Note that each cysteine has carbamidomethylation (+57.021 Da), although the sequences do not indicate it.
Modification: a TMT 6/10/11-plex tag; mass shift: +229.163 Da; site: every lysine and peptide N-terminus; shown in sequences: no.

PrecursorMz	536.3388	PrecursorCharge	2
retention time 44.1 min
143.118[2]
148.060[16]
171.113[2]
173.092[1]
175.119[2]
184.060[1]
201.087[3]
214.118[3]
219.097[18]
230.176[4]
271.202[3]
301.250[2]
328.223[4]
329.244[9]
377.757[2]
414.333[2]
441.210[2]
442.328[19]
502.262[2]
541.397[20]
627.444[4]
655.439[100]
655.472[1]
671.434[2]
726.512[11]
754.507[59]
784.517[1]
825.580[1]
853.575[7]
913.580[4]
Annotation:
y1 +E	148.060
y2 +A	219.097
b1 +V	329.244
b2 +I	442.328
b3 +V	541.397
b4 +N	655.439
b5 +V	754.507
b6 +V	853.575
y2-H2O	201.087
a1	301.250
a2	414.333
a4	627.444
a5	726.512
a6	825.580
internal VA-CO	143.118
internal VA	171.113
internal VN	214.118
Hits:
#1 VIVNVVAE, very strong, 99%
Mods: only the fixed ones; Elemental formula: C46[13C]4H87N10[15N]O14; Precursor mass error: +8.6 ppm; Intensity explained: 91%; Bond coverage: 7 of 7; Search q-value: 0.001; Protein match: Large ribosomal subunit protein bL9 (rplI, P0A7R3); Location: 142-149; Observed mass: 1070.663 Da; Stretches of unproven order: none

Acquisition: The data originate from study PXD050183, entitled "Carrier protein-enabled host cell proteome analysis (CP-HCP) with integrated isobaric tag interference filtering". The sample was sourced from Escherichia coli. The study tests how a high-abundance recombinant protein (BSA) interferes with quantification of E. coli host cell proteins in TMT-multiplexed carrier-proteome experiments. It compares MS2 and MS3 (SPS with real-time search) acquisition methods and introduces an interference detection channel to flag co-isolation and co-fragmentation. Conditions of this sample: strain: DH5-alpha; material: cell lysate digest; medium: LB broth. Cleaved with trypsin. Spectra were recorded on Orbitrap Fusion using HCD fragmentation.